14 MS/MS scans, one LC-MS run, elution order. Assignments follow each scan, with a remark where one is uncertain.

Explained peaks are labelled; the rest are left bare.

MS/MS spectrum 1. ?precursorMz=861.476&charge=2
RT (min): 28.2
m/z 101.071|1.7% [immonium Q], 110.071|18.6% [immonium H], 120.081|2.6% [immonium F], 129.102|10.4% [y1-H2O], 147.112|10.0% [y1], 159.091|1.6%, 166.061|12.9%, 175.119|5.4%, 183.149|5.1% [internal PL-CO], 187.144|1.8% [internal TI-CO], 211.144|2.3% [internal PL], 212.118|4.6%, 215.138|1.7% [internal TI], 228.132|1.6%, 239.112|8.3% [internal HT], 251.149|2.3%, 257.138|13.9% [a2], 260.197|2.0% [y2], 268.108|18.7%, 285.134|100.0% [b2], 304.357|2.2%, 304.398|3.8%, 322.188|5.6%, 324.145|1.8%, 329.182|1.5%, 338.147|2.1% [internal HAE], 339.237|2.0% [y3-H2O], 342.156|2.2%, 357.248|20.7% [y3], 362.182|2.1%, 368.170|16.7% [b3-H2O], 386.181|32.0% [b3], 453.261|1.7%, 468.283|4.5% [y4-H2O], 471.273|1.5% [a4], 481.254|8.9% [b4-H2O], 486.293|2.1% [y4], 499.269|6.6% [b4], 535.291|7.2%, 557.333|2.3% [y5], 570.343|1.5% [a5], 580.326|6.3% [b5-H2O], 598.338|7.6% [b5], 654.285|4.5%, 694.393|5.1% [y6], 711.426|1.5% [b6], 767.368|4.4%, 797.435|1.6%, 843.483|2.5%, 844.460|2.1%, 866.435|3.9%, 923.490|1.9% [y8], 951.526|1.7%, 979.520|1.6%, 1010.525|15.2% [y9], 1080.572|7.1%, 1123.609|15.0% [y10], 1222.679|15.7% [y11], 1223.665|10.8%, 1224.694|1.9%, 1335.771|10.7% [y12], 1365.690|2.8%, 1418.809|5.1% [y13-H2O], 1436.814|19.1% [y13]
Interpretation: FHTIVISTQHAEPLK with an M+1 precursor (prob. 99%)
Order not fixed by the main ion series: F1-H2, T8-Q9

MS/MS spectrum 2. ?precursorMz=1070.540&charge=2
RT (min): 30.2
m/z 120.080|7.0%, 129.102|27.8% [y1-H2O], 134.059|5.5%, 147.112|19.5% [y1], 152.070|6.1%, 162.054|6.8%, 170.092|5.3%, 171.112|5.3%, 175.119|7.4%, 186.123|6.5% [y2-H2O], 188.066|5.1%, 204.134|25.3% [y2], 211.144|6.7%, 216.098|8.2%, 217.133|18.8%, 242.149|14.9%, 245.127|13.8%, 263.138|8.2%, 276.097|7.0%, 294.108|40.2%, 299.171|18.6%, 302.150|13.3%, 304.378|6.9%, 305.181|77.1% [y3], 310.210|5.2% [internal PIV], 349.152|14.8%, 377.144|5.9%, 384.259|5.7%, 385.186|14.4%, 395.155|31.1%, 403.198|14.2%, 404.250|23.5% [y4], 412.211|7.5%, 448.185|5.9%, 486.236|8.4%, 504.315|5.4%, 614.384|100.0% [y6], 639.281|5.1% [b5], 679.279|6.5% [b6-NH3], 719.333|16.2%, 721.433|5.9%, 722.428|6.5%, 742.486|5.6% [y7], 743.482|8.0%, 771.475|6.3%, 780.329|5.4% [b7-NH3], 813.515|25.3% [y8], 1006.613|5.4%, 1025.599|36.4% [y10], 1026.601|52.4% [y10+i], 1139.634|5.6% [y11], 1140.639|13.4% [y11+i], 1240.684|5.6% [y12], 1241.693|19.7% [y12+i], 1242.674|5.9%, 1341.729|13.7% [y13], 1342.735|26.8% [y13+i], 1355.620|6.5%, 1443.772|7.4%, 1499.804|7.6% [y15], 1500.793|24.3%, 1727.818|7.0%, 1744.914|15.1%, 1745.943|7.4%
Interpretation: YNTPYGTTTNPDAKPIVTGK with an M+2 precursor (prob. 70%) / YN[+0.9840]TPYGTTTNPDAKPIVTGK with an M+1 precursor (prob. 30%)

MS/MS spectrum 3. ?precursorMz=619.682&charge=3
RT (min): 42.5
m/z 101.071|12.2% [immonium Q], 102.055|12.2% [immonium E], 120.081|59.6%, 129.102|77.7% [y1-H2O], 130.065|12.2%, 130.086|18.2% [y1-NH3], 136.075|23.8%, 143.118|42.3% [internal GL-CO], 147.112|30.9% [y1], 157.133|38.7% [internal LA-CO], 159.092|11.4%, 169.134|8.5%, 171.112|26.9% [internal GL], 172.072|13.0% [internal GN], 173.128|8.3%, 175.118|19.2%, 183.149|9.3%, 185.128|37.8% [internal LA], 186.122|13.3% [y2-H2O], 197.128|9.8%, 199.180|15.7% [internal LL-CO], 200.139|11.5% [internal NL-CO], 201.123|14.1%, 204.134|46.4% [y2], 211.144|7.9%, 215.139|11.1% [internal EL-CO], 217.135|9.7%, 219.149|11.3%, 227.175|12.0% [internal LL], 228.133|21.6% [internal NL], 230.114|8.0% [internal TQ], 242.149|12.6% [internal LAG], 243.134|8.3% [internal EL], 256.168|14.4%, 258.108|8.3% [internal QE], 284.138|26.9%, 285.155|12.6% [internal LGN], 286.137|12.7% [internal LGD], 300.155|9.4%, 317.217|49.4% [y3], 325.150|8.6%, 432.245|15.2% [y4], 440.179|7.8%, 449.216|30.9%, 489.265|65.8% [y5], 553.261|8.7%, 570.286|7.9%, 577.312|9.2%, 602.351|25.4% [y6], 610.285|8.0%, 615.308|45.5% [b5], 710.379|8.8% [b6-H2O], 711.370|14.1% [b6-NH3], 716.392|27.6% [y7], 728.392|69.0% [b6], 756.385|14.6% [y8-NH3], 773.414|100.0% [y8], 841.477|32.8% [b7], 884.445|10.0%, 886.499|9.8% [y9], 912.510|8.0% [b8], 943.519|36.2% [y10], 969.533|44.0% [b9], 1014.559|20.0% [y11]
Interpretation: KTQQELLAGLGNLGDLGK with an M+2 precursor (prob. 99%)
Order not fixed by the main ion series: K1-E5

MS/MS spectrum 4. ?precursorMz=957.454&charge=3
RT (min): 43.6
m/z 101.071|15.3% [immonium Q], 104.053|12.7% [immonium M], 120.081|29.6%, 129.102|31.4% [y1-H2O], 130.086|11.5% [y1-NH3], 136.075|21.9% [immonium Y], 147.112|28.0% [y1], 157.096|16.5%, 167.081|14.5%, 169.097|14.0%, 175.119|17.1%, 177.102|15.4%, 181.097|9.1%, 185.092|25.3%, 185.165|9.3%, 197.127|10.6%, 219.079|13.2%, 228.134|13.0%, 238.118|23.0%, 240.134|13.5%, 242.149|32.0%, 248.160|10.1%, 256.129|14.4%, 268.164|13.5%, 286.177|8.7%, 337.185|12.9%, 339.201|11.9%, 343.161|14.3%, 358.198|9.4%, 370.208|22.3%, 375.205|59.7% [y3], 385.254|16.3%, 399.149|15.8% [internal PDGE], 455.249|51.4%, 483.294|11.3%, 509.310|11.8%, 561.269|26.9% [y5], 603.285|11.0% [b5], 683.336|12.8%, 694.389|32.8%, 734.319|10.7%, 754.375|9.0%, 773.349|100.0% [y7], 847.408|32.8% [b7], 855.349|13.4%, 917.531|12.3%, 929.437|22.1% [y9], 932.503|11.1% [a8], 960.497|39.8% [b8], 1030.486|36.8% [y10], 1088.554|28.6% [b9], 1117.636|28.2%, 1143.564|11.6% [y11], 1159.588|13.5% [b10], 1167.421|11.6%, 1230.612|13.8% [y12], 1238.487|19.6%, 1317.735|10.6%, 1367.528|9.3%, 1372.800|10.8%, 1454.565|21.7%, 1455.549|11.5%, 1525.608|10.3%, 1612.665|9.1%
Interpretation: RPAYDMLIQAM[+15.9949]GGSMSITGVPDGEPMK with an M+2 precursor (prob. 60%) / RPAYDMLIQAMGGSM[+15.9949]SITGVPDGEPMK with an M+2 precursor (prob. 40%)

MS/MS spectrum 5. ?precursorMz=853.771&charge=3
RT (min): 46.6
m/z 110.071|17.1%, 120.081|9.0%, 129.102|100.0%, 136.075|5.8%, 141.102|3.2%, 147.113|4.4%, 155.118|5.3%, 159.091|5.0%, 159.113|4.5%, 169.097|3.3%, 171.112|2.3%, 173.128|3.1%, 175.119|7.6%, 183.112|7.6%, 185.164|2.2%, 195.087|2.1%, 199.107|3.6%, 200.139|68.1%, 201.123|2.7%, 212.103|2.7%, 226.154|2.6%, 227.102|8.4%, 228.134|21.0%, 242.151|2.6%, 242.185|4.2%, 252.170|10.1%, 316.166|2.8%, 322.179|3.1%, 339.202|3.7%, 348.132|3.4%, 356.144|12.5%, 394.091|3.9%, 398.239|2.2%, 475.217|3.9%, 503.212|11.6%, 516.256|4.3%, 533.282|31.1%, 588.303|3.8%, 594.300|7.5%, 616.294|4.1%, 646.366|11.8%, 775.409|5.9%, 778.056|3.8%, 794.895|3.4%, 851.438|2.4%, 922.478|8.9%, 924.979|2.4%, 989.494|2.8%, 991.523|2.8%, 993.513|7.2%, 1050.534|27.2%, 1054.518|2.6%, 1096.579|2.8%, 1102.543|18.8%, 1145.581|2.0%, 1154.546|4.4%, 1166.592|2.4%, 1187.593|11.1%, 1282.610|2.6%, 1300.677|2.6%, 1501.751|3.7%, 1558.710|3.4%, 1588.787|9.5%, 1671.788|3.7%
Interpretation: none found

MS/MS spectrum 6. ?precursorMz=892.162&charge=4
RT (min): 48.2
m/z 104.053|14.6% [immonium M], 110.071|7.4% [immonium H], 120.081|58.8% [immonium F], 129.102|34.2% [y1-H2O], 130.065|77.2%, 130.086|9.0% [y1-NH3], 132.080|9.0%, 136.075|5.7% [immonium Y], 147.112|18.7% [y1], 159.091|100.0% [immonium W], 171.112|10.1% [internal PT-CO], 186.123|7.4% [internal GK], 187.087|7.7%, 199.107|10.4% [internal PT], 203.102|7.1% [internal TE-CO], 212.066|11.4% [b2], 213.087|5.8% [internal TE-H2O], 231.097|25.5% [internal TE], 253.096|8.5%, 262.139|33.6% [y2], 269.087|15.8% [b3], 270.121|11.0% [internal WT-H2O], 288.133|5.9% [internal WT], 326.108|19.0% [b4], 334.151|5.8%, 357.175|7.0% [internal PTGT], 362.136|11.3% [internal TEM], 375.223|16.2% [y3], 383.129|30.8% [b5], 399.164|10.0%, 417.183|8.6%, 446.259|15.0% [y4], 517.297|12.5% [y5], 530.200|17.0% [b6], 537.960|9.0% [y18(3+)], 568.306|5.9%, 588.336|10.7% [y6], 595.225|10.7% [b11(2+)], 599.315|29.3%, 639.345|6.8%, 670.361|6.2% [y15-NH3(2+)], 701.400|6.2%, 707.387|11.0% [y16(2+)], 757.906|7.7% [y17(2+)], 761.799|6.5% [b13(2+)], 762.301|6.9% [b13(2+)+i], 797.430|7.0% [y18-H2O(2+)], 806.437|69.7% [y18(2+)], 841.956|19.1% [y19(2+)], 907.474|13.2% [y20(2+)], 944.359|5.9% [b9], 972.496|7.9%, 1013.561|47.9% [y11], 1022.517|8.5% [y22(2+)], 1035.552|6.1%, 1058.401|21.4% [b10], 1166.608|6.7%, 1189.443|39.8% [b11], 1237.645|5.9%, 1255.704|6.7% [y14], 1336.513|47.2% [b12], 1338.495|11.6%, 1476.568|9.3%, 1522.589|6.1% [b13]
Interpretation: N[-17.0265]NGGGFYNHNMFWTEMAPTGTGGKPSGALAAAIDK (prob. 25%) / NN[-17.0265]GGGFYNHNMFWTEMAPTGTGGKPSGALAAAIDK (prob. 25%) / NNGGGFYN[-17.0265]HNMFWTEMAPTGTGGKPSGALAAAIDK (prob. 10%) / NNGGGFYNHN[-17.0265]MFWTEMAPTGTGGKPSGALAAAIDK (prob. 5%)

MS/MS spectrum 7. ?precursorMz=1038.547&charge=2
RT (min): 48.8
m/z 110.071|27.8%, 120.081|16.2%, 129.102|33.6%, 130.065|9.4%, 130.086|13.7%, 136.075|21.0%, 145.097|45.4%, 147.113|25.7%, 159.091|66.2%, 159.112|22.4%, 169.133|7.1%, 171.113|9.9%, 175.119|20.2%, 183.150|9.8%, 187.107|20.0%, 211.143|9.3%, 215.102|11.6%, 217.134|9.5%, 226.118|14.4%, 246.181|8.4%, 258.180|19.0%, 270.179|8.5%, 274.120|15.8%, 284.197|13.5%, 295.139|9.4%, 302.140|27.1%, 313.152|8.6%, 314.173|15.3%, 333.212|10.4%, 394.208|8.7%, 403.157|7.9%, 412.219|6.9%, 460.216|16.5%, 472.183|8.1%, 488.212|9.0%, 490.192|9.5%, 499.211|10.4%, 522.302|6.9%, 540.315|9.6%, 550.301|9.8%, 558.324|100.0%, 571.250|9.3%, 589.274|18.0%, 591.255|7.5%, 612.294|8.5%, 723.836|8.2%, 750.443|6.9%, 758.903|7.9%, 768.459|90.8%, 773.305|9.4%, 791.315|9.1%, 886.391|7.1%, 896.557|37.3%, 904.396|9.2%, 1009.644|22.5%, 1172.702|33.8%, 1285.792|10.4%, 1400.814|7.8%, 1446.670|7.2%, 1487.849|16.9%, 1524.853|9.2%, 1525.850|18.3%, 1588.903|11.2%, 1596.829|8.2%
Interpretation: none found

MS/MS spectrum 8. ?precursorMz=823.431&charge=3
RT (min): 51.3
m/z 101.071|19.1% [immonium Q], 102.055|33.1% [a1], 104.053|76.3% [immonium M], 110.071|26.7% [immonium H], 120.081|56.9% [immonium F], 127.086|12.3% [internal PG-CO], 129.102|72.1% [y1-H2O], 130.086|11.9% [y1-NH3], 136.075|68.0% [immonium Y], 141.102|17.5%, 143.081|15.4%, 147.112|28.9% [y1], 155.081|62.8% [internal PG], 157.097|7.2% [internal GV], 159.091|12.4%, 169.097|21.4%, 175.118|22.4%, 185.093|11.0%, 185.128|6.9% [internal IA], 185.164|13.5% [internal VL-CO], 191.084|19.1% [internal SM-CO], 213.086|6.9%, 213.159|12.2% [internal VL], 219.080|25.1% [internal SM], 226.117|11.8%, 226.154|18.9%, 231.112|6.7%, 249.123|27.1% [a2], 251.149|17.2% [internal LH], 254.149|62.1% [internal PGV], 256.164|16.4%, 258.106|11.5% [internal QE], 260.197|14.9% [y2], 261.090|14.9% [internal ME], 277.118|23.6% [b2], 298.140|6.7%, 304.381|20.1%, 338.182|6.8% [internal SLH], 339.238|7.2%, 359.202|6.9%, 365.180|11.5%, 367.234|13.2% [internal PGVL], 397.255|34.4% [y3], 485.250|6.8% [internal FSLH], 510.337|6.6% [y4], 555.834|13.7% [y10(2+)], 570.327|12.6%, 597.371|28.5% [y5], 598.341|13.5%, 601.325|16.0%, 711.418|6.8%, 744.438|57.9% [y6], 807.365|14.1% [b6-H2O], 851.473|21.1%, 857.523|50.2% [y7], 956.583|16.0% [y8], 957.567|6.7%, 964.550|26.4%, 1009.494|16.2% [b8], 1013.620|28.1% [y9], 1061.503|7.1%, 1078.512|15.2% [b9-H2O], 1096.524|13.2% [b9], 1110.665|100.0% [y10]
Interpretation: EFYKQEIASMEPGVLFSLHLK with an M+2 precursor (prob. 99%)
Order not fixed by the main ion series: E1-F2, Y3-A8, M10-E11

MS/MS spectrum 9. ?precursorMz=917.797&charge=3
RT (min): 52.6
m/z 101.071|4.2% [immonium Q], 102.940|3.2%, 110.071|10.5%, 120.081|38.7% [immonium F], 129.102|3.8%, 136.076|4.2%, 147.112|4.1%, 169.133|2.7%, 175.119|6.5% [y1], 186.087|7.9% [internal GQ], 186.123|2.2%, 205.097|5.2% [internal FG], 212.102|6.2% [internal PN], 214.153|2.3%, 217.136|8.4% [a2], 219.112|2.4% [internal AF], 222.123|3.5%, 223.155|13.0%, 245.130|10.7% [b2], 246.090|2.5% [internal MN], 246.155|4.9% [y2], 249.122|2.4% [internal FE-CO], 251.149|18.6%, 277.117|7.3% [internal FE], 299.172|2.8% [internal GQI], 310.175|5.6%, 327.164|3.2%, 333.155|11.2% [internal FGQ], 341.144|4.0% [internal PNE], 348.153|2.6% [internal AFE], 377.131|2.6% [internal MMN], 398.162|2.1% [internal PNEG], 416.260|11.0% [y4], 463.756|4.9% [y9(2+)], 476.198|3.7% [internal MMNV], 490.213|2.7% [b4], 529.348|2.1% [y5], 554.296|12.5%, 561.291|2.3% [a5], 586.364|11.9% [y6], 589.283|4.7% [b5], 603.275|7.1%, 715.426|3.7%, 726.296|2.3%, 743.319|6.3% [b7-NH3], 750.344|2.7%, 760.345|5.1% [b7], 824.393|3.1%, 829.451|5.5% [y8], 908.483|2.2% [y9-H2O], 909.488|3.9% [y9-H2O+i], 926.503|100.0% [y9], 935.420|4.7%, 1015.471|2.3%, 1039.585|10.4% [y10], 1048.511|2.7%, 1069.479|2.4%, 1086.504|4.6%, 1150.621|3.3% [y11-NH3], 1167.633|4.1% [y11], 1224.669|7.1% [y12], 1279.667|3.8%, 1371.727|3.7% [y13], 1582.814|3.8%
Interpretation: IMMNVGNP[+15.9949]SAAFEFGQIPNEGIGLAR with an M+2 precursor (prob. 90%)
Order not fixed by the main ion series: I1-M2, M3-N4, G6-N7, P8-E13, N19-E20, G23-L24

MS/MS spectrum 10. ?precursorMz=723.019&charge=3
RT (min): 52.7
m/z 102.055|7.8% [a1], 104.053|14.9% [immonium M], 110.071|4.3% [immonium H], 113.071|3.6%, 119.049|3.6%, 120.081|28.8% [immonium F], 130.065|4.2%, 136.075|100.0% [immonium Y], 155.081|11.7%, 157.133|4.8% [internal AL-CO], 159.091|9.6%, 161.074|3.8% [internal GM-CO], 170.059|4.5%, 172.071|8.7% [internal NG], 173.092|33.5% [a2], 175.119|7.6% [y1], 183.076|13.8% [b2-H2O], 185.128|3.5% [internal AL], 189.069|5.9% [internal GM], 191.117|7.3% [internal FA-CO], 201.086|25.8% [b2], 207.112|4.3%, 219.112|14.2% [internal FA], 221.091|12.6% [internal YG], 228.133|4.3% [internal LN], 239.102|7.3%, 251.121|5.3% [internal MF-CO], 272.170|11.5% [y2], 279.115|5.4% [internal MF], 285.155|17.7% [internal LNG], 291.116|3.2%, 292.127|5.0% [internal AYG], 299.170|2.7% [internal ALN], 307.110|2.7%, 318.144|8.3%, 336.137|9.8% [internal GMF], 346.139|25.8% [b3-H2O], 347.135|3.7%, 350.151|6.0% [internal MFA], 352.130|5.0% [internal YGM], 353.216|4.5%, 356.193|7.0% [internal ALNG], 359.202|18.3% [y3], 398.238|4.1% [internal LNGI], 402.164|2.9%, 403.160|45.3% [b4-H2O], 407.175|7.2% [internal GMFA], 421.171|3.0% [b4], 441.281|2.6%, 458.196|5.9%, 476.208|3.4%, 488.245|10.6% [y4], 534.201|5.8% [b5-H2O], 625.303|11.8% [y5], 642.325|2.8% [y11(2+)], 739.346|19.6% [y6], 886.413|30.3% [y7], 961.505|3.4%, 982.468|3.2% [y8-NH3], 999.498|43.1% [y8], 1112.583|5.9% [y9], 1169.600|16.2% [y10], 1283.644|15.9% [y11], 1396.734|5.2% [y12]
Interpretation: EAYGMFALNGILFNHESPR with an M+1 precursor (prob. 99%)
Order not fixed by the main ion series: E1-A2, Y3-G4, M5-A7

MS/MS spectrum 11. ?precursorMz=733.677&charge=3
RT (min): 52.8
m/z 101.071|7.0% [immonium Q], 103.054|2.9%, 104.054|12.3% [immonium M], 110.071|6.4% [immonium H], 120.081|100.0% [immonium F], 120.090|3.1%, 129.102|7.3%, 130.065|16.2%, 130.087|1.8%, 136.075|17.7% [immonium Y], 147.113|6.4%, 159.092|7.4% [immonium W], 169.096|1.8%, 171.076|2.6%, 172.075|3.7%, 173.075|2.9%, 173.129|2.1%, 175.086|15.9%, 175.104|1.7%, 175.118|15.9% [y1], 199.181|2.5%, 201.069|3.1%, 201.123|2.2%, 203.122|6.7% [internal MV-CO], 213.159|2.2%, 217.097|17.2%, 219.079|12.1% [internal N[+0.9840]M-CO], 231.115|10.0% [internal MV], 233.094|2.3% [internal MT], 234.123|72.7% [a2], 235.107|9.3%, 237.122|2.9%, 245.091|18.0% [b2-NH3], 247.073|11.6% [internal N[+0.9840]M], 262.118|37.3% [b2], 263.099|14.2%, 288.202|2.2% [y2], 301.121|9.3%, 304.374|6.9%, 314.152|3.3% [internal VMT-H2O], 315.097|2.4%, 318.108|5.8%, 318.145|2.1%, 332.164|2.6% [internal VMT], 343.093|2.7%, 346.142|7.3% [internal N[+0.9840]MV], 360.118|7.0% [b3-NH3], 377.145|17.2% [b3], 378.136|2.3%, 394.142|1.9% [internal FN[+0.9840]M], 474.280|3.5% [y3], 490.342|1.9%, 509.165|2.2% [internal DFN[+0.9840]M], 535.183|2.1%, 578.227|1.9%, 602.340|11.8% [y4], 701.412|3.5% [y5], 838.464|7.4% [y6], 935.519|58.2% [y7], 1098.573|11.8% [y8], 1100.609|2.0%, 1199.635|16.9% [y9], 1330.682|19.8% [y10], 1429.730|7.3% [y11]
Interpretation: NFDFN[+0.9840]MVMTYPHVQWLR (prob. 70%) / NFDFNMVMTYPHVQWLR with an M+1 precursor (prob. 15%)

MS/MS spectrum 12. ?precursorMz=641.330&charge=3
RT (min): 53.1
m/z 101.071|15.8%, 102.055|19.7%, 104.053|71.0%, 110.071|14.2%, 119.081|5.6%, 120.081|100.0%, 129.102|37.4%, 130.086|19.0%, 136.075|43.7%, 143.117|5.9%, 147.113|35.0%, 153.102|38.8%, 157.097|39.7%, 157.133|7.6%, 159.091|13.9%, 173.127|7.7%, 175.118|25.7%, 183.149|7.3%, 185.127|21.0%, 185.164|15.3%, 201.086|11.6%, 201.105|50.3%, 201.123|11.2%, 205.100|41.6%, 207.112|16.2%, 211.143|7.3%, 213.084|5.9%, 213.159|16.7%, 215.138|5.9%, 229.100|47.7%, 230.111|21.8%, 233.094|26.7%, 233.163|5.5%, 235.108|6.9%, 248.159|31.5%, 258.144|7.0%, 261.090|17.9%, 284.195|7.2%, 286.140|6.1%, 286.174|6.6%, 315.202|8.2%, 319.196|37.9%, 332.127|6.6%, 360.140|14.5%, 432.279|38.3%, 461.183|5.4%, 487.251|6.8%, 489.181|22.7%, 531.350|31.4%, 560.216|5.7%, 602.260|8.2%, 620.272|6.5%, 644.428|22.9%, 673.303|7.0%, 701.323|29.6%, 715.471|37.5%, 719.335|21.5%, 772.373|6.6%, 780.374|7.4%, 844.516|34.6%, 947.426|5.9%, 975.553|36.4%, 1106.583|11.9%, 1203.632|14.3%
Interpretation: none found

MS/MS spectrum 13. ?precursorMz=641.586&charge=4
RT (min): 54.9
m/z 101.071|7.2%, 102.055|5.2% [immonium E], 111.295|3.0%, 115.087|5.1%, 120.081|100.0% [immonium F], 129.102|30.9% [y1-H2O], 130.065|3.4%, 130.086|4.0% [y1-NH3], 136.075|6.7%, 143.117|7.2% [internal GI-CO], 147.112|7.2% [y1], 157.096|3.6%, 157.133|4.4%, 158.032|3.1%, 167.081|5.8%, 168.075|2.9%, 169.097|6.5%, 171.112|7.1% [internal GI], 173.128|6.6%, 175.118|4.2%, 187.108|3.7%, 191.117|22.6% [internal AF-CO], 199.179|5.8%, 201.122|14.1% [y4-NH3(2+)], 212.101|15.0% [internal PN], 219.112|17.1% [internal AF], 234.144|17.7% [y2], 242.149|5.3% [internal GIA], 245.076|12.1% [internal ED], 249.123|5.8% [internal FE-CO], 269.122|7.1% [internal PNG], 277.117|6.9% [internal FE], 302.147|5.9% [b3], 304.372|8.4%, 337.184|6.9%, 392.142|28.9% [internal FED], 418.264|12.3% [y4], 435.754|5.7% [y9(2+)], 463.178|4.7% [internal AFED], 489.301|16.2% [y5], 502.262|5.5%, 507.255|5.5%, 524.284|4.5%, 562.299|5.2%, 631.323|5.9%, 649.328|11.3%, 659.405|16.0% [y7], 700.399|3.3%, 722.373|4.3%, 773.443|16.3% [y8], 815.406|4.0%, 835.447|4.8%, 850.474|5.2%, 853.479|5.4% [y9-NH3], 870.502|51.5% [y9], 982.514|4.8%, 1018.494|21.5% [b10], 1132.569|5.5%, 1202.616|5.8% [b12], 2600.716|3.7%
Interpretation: FPGM[+15.9949]LSPSKGIAFEDVPNGLAALSK with an M+1 precursor (prob. 65%) / FP[+15.9949]GMLSPSKGIAFEDVPNGLAALSK with an M+1 precursor (prob. 15%) / FPGMLSP[+15.9949]SKGIAFEDVPNGLAALSK with an M+1 precursor (prob. 10%)

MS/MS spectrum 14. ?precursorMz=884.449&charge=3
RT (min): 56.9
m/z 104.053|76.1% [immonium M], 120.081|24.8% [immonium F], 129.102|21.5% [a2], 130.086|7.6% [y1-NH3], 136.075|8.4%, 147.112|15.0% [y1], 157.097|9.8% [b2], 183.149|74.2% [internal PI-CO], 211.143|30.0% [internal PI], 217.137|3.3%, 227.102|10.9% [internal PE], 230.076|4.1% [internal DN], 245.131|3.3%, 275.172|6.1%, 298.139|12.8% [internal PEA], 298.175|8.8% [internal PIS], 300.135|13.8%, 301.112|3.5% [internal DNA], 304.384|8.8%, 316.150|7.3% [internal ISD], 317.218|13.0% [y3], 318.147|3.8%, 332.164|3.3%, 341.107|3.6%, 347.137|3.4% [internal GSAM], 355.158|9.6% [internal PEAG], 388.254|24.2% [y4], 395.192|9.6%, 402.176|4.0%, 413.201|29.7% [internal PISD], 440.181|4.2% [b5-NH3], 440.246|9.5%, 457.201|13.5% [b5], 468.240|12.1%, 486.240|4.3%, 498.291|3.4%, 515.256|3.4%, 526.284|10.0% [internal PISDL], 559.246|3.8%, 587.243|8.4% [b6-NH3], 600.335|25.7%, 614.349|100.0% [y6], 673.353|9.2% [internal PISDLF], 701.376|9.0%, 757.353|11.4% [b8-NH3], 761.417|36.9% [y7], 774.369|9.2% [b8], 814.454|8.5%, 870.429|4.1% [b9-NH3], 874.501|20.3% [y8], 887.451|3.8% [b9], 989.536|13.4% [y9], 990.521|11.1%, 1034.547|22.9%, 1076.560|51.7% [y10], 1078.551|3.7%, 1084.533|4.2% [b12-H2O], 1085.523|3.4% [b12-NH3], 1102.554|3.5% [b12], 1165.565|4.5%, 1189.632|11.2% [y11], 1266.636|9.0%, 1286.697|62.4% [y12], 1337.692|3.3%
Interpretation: GVDNAFGIIGSAMMPISDLFPEAGIK with an M+1 precursor (prob. 99%)
Order not fixed by the main ion series: G1-V2, D3-A5, F6-I8, G10-A12, P21-E22, G24-I25

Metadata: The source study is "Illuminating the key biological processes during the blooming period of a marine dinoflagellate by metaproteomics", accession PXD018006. Organism: Prorocentrum donghaiense. Experimental condition: material: cells (field phytoplankton); setting: coastal sea, dinoflagellate bloom area; extract: tryptic peptides, high-pH reversed-phase fraction. The peptides come from proteins digested with trypsin. Run on Q Exactive HF, fragmented with HCD.